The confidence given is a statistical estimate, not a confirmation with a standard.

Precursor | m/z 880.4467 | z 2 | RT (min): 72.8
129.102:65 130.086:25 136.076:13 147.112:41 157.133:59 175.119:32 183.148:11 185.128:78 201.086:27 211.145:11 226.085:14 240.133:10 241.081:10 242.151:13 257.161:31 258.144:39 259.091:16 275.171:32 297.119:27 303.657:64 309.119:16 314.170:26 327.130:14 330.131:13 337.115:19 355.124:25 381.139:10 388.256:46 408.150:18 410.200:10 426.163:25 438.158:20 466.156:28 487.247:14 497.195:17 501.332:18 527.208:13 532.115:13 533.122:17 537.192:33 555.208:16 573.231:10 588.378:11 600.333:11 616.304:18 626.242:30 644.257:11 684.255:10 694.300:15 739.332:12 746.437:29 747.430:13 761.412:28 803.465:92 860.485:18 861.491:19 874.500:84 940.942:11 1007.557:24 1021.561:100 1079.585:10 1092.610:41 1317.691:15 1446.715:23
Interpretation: IAEEN[-17.0265]GAAFAGGTSLIQK - 70%
Observed mass: 1758.879 Da
Peak identities:
129.102 y1-H2O
130.086 y1-NH3
147.112 y1
157.133 a2
185.128 b2
201.086 int. AE
241.081 int. EE-H2O
242.151 int. IQ
257.161 y2-H2O
258.144 y2-NH3
259.091 int. EE
275.171 y2
297.119 int. N[-17.0265]GAA
314.170 b3
330.131 int. AEE
355.124 int. EN[-17.0265]GA
388.256 y3
501.332 y4
588.378 y5
739.332 b8
746.437 y7
803.465 y8
874.500 y9
1021.561 y10
1092.610 y11
1317.691 y14
1446.715 y15

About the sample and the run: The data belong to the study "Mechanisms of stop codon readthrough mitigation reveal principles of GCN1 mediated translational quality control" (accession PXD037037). The study's record names Caenorhabditis elegans and Homo sapiens. The enzyme used for digestion was trypsin. Precursors were fragmented using HCD; instrument: Q Exactive HF.